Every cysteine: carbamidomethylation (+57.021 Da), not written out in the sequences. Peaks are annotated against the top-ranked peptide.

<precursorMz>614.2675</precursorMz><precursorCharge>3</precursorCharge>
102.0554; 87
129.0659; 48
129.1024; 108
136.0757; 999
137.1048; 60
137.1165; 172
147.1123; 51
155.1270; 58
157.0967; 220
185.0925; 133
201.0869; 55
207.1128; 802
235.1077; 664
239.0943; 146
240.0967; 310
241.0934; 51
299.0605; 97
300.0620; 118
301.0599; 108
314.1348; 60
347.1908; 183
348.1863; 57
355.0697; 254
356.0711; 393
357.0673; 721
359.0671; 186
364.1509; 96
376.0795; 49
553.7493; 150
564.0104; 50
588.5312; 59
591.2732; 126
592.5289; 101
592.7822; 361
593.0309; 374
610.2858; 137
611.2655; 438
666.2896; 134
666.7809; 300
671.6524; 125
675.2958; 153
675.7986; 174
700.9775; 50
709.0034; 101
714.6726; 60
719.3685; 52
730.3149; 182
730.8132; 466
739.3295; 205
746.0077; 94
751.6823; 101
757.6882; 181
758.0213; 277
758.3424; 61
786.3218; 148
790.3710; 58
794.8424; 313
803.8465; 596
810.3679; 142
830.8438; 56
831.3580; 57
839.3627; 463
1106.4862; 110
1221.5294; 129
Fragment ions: y_1 +K at 147.1123 | y_3 +NS at 348.1863 | y_5 +NE at 591.2732 | y_6 +K at 719.3685 | y_9 +EEE at 1106.4862 | y_9^2 at 553.7493 | y_10 +N(+0.98) at 1221.5294 | y_10^2 at 611.2655 | y_11^2 +Q at 675.2958 | y_12^2 +Q at 739.3295 | y_13^2 +E at 803.8465 | y_14^2 +A at 839.3627 | b_2 +YA at 235.1077 | b_3 +E at 364.1509 | y_1-H2O at 129.1024 | y_11-H2O^2 at 666.2896 | y_11-NH3^2 at 666.7809 | y_12-H2O^2 at 730.3149 | y_12-NH3^2 at 730.8132 | y_13-H2O^2 at 794.8424 | y_14-NH3^2 at 830.8438 | a_2 at 207.1128 | internal-AE at 201.0869 | imm E at 102.0554 | imm Y at 136.0757 | y_11^2 iso1 at 675.7986
Candidate: YAEQQN(+0.98)EEEKNENSK, 99%
Modifications: deamidation on N6
Molecular formula: C74H113N21O34
Calculated mass: 1839.7759 Da
Protein match: ATP-dependent RNA helicase DHX29 (DHX29, Q7Z478)
Order taken from the database: N11-E12, N13-S14

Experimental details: Organism(s): Homo sapiens. Sample details: material: prostate tissue, FFPE radical prostatectomy; extract: whole cell protein extract, FASP digest; method: super-SILAC spike-in, SAX fractionation, Q Exactive. The digest was prepared with trypsin. MS/MS fragmentation: HCD.